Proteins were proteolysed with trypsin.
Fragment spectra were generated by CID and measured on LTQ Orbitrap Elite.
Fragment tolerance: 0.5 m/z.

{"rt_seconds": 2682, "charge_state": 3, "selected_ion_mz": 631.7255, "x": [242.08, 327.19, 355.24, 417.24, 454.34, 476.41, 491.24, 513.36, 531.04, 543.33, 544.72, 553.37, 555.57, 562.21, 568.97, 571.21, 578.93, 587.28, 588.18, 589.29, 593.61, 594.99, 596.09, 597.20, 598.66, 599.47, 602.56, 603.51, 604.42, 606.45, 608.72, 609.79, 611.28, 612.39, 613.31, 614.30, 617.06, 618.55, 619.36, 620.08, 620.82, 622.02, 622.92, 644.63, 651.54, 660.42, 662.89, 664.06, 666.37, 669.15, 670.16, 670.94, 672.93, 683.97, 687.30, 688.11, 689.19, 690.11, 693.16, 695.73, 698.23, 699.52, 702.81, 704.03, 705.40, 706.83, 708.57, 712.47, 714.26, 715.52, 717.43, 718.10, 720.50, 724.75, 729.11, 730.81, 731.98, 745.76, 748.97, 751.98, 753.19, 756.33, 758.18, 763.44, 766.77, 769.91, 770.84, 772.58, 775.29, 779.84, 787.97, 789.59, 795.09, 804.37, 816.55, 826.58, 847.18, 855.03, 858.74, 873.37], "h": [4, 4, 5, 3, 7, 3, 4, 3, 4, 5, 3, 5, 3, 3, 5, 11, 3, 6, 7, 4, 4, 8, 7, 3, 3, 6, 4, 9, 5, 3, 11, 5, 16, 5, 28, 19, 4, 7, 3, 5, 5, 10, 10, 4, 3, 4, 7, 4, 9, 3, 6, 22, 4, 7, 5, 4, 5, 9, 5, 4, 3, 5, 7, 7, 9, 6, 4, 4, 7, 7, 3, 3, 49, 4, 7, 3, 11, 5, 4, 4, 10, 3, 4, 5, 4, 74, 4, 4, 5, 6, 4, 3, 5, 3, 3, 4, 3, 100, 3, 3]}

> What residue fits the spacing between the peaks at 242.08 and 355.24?
It works out to 113.16, which fits leucine or isoleucine (L/I) (residue mass 113.08).

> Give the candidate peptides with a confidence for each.
AIGLVVPSLTGKLDGIAIR (99%)

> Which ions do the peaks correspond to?
* 670.94 = y13²⁺
* 720.50 = y14²⁺
* 769.91 = y15²⁺
* 855.03 = y17²⁺
* 242.08 = b3
* 355.24 = b4
* 553.37 = b6